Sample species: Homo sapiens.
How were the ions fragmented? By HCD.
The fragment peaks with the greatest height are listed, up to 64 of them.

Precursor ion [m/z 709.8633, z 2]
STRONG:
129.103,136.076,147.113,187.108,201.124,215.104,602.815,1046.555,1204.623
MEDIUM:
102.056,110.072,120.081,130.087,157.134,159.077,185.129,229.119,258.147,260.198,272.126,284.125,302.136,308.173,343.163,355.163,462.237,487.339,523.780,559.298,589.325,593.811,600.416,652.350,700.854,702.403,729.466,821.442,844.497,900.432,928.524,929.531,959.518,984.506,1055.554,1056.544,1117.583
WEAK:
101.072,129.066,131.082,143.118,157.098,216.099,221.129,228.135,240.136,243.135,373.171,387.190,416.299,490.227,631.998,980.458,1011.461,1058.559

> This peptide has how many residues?
It contains 13 residues.

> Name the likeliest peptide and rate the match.
DVSASDDEIARLK
Estimated confidence: 99%

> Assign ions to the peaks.
mz,ion
102.056,imm. E
129.103,y1-H2O
130.087,y1-NH3
131.082,internal SA-CO
147.113,y1
157.134,internal IA-CO
159.077,internal SA
185.129,internal IA
187.108,a2
215.104,b2
240.136,internal VSA-H2O
243.135,internal EI
258.147,internal VSA
260.198,y2
284.125,b3-H2O
302.136,b3
355.163,b4-H2O
373.171,b4
416.299,y3
487.339,y4
523.780,y9++
559.298,y10++
593.811,y11-H2O++
600.416,y5
602.815,y11++
652.350,y12++
700.854,precursor-H2O++
729.466,y6
844.497,y7
959.518,y8
1046.555,y9
1117.583,y10
1204.623,y11

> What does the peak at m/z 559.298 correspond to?
m/z 559.298: y10++, the last 10 residues (ASDDEIARLK), charge 2+.

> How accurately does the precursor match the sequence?
By calculation the m/z is 709.8597, which means an error of +5.0 ppm.